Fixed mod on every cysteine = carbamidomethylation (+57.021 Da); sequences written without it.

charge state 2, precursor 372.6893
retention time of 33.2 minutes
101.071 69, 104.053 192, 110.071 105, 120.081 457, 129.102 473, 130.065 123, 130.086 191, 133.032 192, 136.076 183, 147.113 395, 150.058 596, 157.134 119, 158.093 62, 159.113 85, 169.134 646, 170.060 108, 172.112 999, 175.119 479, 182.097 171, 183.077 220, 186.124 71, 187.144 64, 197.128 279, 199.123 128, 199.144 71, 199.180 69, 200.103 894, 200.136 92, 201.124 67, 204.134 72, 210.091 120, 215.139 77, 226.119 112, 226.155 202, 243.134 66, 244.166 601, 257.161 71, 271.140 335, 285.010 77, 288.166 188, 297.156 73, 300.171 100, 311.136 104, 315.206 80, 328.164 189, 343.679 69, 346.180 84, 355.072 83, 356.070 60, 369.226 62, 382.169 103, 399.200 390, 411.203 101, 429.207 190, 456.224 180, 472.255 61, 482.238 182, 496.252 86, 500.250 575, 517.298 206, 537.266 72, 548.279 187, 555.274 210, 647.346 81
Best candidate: AQAQPVM, 0.90
Elemental formula: C31H53N9O10S
Calculated mass: 743.3636 Da
Precursor error: +0.6 ppm
Explained intensity: 25%
Bond coverage: 5 of 6
Protein's organism: Homo sapiens
Precursor neutral mass: 743.364 Da
Fragment assignments:
101.071  immonium Q
104.053  immonium M
150.058  y1
183.077  b2-NH3
200.103  b2
271.140  b3
297.156  int. AQP
328.164  int. QAQ
346.180  y3
382.169  b4-NH3
399.200  b4
496.252  b5

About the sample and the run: The study covers Homo sapiens and Mus musculus. Proteins were proteolysed with trypsin. Spectra were recorded on Q Exactive using HCD fragmentation.